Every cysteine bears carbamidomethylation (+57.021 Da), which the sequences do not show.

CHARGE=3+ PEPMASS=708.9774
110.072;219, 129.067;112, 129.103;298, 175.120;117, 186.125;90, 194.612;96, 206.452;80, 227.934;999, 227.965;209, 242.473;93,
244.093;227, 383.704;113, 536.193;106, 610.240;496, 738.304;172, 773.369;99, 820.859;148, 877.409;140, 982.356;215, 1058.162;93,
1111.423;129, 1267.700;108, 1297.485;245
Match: AGDELTKLGEEDEQGW[+31.9898]CR (0.40)
Fragment assignments: 129.07 (b2) | 175.12 (y1) | 244.09 (b3) | 536.19 (y3-NH3) | 610.24 (y4) | 738.30 (y5) | 1111.42 (y8) | 1297.49 (y10)

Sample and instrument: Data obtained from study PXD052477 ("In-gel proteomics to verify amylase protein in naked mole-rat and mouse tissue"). Species listed for the study: Mus musculus and Heterocephalus glaber. Sample details: extract: in-gel tryptic digest. Proteolysis: trypsin. MS/MS on Orbitrap Exploris 480, fragmentation by HCD.